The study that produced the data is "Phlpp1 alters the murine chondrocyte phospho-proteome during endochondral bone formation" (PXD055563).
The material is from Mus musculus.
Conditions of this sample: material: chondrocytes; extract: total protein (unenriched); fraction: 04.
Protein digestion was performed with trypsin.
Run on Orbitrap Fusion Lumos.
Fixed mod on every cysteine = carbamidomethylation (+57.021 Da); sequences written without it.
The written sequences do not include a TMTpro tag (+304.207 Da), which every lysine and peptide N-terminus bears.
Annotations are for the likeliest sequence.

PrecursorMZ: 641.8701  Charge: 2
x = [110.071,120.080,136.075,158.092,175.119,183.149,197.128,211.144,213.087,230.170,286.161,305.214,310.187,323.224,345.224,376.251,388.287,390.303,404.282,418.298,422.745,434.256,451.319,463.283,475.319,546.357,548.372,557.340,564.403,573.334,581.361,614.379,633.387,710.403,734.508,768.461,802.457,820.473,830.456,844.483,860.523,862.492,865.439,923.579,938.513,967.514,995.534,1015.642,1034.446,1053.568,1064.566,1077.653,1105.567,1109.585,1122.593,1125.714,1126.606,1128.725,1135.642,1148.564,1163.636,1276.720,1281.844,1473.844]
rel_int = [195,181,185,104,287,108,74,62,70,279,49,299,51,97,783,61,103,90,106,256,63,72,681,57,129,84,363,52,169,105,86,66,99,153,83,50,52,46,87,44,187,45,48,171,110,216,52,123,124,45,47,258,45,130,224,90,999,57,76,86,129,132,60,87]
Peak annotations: 136.075 imm. Y, 158.092 y1-NH3+, 175.119 y1+, 305.214 whole tag, 345.224 y3+, 390.303 a1+, 418.298 b1+, 573.334 y5+, 581.361 b2+, 710.403 b3+, 865.439 y7+, 938.513 b5+, 995.534 b6+
Peptide: LYELDGLR (very strong)
Chemical formula: C52[13C]7H96N12[15N]2O17; Calculated mass: 1281.7253 Da; Error: +0.2 ppm; Intensity explained: 27%; Bonds covered: 6 of 7; Protein: Ubiquitin carboxyl-terminal hydrolase isozyme L5 (Uchl5, Q9WUP7); Location: 175-182; Observed mass: 1281.726 Da; Residues the ladder does not order: L4-D5